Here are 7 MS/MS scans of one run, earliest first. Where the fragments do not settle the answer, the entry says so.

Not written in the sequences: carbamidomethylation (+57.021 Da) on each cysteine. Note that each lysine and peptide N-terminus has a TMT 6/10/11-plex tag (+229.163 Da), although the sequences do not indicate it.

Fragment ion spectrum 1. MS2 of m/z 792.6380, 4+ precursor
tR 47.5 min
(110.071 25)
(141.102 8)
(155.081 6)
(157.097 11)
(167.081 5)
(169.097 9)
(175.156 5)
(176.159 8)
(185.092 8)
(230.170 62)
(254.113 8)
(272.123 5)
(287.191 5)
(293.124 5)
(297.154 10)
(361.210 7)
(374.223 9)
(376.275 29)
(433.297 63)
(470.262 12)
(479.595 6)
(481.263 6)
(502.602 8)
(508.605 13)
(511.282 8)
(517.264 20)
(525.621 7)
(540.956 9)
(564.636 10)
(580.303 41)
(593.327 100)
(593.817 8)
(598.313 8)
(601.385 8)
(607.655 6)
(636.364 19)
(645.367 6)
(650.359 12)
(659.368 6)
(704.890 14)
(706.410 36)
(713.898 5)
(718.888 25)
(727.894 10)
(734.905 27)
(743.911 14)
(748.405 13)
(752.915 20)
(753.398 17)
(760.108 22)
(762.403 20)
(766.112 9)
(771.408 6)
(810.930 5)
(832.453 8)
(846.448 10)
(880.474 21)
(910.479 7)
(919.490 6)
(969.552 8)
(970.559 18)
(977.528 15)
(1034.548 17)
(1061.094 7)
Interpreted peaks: [(110.07, "H immonium"), (141.10, "PA-CO internal"), (155.08, "GP internal"), (157.10, "SP-CO internal"), (167.08, "SP-H2O internal"), (169.10, "PA internal"), (185.09, "SP internal"), (230.17, "whole tag"), (254.11, "PSS-H2O internal"), (272.12, "PSS internal"), (287.19, "b1+"), (297.15, "PAQ internal"), (374.22, "b2+"), (376.28, "y1+"), (433.30, "y2+"), (481.26, "b7-H3PO4++"), (511.28, "b3+"), (580.30, "b4-H3PO4+"), (593.33, "y3+"), (593.82, "b9-H3PO4++"), (650.36, "b10-H3PO4++"), (706.41, "y4+"), (718.89, "b11-H3PO4++"), (762.40, "b12-H3PO4++"), (810.93, "b13-H3PO4++"), (846.45, "b14-H3PO4++"), (880.47, "y6+"), (910.48, "b15-H3PO4++"), (977.53, "y7+"), (1034.55, "y8+")]
Sequence: GSHS[Phospho]PQRPQLHSPAQSEGPSSLCGK (high)
Modified residues: phosphorylation on S4 | Source protein: Zinc finger and BTB domain-containing protein 48 (ZBTB48, P10074) | Protein's organism: Homo sapiens

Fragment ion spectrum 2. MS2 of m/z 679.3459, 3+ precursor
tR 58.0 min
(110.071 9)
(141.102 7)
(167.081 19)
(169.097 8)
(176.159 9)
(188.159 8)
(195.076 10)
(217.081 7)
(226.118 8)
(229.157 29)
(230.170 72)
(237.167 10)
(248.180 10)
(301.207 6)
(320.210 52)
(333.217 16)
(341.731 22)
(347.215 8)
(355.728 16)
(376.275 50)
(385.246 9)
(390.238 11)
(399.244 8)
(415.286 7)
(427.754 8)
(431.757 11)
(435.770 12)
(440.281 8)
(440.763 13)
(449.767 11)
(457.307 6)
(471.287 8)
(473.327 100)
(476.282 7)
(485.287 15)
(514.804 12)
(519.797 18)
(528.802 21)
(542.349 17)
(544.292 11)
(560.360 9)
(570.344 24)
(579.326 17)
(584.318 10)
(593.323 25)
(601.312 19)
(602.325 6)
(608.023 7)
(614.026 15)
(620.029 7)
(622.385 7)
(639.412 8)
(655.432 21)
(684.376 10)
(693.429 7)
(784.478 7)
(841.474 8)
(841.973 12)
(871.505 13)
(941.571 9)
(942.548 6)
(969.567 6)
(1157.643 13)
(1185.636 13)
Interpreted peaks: [(217.08, "SE internal"), (229.16, "b2++"), (230.17, "whole tag"), (237.17, "y2++"), (301.21, "b1+"), (320.21, "b4-H3PO4++"), (355.73, "b5-H3PO4++"), (376.28, "y1+"), (399.24, "b6-H3PO4++"), (440.28, "b2-NH3+"), (449.77, "b7-H3PO4++"), (457.31, "b2+"), (473.33, "y2+"), (485.29, "b8-H3PO4++"), (528.80, "b9-H3PO4++"), (542.35, "y3-H3PO4+"), (593.32, "b10-H3PO4++"), (639.41, "b4-H3PO4+"), (655.43, "y4-H3PO4+"), (784.48, "y5-H3PO4+"), (871.51, "y6-H3PO4+"), (942.55, "y7-H3PO4+"), (969.57, "b8-H3PO4+"), (1185.64, "b10-H3PO4+")]
Sequence: ARLS[Phospho]ASTASELS[Phospho]PK (very high)
Modified residues: phosphorylation on S4 and phosphorylation on S12 | Source protein: MAP7 domain-containing protein 1 (MAP7D1, Q3KQU3) | Protein's organism: Homo sapiens

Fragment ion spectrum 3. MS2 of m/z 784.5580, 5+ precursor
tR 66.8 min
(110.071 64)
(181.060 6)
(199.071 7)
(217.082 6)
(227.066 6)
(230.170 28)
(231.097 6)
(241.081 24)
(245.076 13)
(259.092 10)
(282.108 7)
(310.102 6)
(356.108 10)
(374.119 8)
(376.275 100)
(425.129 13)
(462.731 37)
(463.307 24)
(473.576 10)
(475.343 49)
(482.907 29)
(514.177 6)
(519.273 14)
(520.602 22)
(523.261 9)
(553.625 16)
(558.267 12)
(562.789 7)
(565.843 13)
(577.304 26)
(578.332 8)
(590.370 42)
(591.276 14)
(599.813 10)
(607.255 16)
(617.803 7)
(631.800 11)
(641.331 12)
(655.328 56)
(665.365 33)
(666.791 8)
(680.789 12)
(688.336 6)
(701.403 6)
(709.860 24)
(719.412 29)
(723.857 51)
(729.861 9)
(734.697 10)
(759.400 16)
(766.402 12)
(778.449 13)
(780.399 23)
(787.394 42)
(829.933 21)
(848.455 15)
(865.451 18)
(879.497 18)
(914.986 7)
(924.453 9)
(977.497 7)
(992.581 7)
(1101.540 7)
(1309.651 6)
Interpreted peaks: [(110.07, "H immonium"), (217.08, "ED-CO internal"), (227.07, "ED-H2O internal"), (230.17, "whole tag"), (231.10, "EE-CO internal"), (241.08, "EE-H2O internal"), (245.08, "ED internal"), (259.09, "EE internal"), (356.11, "EED-H2O internal"), (374.12, "EED internal"), (376.28, "y1+"), (462.73, "b7++"), (475.34, "y2+"), (482.91, "b12+++"), (519.27, "b8++"), (520.60, "b13+++"), (553.63, "b14+++"), (562.79, "b9++"), (577.30, "b15+++"), (590.37, "y3+"), (591.28, "b4+"), (655.33, "b11++"), (701.40, "y4-H2O+"), (719.41, "y4+"), (723.86, "b12++"), (734.70, "b19+++"), (759.40, "a6+"), (780.40, "b13++"), (787.39, "b6+"), (829.93, "b14++"), (848.46, "y5+"), (865.45, "b15++"), (914.99, "b16++"), (924.45, "b7+"), (977.50, "y6+"), (1101.54, "b19++"), (1309.65, "b11+")]
Sequence: CGSGPVHISGQHLVAVEEDAES[Phospho]EDEEEEDVK (very high)
Modified residues: phosphorylation on S22 | Source protein: Nucleophosmin (NPM1, P06748) | Protein's organism: Homo sapiens

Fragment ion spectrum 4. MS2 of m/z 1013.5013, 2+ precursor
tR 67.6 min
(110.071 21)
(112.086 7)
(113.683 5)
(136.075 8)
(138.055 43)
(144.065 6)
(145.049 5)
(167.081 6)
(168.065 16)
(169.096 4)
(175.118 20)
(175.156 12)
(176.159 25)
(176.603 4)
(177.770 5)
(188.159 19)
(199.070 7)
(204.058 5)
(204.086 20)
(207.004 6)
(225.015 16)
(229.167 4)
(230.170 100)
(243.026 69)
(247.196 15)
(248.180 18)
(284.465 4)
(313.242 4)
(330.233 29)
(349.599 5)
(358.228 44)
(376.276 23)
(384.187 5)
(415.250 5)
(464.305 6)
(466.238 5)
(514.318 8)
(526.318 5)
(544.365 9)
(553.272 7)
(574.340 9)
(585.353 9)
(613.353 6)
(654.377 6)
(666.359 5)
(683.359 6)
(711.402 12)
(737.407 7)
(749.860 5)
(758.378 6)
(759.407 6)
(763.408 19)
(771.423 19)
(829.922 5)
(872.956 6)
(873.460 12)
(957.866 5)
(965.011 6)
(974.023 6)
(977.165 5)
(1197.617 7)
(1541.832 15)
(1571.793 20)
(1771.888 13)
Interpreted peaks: [(112.09, "R-NH3 immonium"), (175.12, "y1+"), (230.17, "whole tag"), (330.23, "a1+"), (358.23, "b1+"), (466.24, "y4+"), (526.32, "b3+"), (553.27, "y5+"), (654.38, "b4+"), (666.36, "y6+"), (763.41, "y7+")]
Sequence: QPAQS[Phospho]QNLSPLSGFSR (low); alternatively QPAQSQNLS[Phospho]PLSGFSR (low)
Source protein: Cingulin (CGN, Q9P2M7) | Protein's organism: Homo sapiens

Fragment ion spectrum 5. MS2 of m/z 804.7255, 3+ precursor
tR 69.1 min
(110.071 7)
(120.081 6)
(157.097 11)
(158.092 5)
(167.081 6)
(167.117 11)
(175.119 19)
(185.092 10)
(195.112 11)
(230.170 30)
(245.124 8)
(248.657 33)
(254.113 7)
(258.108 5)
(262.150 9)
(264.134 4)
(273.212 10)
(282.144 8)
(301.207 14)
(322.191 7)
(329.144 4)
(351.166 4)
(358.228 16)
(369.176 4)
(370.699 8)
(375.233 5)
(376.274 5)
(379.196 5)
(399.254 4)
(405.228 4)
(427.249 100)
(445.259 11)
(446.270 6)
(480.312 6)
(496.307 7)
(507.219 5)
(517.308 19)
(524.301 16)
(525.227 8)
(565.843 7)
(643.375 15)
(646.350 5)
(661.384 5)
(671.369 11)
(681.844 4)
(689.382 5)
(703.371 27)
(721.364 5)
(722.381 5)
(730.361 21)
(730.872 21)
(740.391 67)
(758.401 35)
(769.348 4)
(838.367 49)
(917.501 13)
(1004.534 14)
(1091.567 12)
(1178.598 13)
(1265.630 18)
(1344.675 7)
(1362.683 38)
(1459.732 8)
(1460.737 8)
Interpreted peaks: [(120.08, "F immonium"), (157.10, "SP-CO internal"), (158.09, "y1-NH3+"), (167.08, "SP-H2O internal"), (167.12, "PP-CO internal"), (175.12, "y1+"), (185.09, "SP internal"), (195.11, "PP internal"), (230.17, "whole tag"), (245.12, "y2-NH3+"), (258.11, "GEA internal"), (262.15, "y2+"), (264.13, "SPP-H2O internal"), (273.21, "a1+"), (282.14, "SPP internal"), (301.21, "b1+"), (329.14, "GEAA internal"), (358.23, "b2+"), (369.18, "PPSS internal"), (375.23, "y3+"), (379.20, "SPPP internal"), (427.25, "b3-H3PO4+"), (446.27, "y4+"), (507.22, "b3-H2O+"), (517.31, "y5+"), (524.30, "b4-H3PO4+"), (525.23, "b3+"), (646.35, "y6+"), (671.37, "b5-H3PO4+"), (681.84, "y14++"), (703.37, "y7+"), (721.36, "y15-H2O++"), (758.40, "b6-H3PO4+"), (769.35, "b5+"), (838.37, "b6-H2O+"), (917.50, "y9+"), (1004.53, "y10+"), (1091.57, "y11+"), (1178.60, "y12+"), (1265.63, "y13+"), (1344.68, "y14-H2O+"), (1362.68, "y14+"), (1459.73, "y15+"), (1460.74, "y15+ iso1")]
Sequence: AGS[Phospho]PFSPPPSSSSLTGEAAISR (very high)
Modified residues: phosphorylation on S3 | Source protein: PDZ and LIM domain protein 2 (PDLIM2, Q96JY6) | Protein's organism: Homo sapiens

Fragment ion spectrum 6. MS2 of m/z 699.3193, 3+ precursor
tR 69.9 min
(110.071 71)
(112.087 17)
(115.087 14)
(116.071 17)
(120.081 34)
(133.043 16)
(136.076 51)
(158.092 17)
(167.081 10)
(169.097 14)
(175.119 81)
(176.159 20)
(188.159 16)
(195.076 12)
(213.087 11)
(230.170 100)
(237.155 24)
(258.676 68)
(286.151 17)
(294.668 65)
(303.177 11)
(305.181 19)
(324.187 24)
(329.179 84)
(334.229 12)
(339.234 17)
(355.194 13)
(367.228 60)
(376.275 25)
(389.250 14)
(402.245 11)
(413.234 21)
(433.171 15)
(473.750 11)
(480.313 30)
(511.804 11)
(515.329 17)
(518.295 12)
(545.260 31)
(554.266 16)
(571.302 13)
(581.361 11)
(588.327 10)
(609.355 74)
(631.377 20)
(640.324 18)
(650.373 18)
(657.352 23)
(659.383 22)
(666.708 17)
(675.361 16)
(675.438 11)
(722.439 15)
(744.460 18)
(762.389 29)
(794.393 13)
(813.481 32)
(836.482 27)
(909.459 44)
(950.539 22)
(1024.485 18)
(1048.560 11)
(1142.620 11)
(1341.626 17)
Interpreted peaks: [(112.09, "R-NH3 immonium"), (120.08, "F immonium"), (133.04, "C(cam) immonium"), (136.08, "Y immonium"), (158.09, "y1-NH3+"), (175.12, "y1+"), (230.17, "whole tag"), (237.16, "b2++"), (286.15, "y2-NH3+"), (294.67, "b3++"), (303.18, "y2+"), (329.18, "b4-H3PO4++"), (402.25, "y3+"), (433.17, "PGYD internal"), (515.33, "y4+"), (545.26, "b8-H3PO4++"), (571.30, "b3-NH3+"), (588.33, "b3+"), (657.35, "b4-H3PO4+"), (675.36, "y5+"), (762.39, "y6+"), (909.46, "y7+"), (1024.49, "y8+"), (1341.63, "y11+")]
Sequence: SRDS[Phospho]PGYDFSCLVQR (very high)
Modified residues: phosphorylation on S4 | Source protein: Sterol regulatory element-binding protein cleavage-activating protein (SCAP, Q12770) | Protein's organism: Homo sapiens

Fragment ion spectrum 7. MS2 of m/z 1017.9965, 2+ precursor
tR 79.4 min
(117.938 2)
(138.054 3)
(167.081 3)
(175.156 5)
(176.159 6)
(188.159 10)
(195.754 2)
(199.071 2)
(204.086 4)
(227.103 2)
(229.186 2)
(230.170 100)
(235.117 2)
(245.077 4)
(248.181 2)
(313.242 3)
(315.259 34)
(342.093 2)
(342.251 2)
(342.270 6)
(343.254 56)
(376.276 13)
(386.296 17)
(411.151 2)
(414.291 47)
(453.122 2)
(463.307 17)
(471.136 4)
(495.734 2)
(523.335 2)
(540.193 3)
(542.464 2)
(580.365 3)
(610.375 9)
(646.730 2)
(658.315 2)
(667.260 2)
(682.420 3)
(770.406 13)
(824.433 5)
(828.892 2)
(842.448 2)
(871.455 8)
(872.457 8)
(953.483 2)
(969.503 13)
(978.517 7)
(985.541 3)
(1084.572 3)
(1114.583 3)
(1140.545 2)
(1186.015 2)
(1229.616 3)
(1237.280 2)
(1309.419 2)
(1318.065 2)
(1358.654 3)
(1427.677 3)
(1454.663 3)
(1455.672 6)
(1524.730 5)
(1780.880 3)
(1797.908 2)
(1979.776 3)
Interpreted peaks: [(230.17, "whole tag"), (245.08, "ED internal"), (315.26, "a1+"), (343.25, "b1+"), (376.28, "y1+"), (386.30, "a2+"), (414.29, "b2+"), (463.31, "y2+"), (580.37, "b4-H3PO4+"), (610.38, "y3+"), (770.41, "y4+"), (824.43, "b6-H3PO4+"), (871.46, "y5+"), (872.46, "y5+ iso1"), (953.48, "b7-H3PO4+")]
Sequence: LAPS[Phospho]EDELTCFSK (high)
Modified residues: phosphorylation on S4 | Source protein: Activating transcription factor 7-interacting protein 1 (ATF7IP, Q6VMQ6) | Protein's organism: Homo sapiens

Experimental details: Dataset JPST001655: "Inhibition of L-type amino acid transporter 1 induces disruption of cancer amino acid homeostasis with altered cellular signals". Source species: Homo sapiens. Recorded for this sample: material: biliary tract cancer cells; strain: KKU-213; time: 30 min; extract: Fe(III)-IMAC phosphopeptide enrichment. Digested with trypsin. The mass spectrometer was Q Exactive.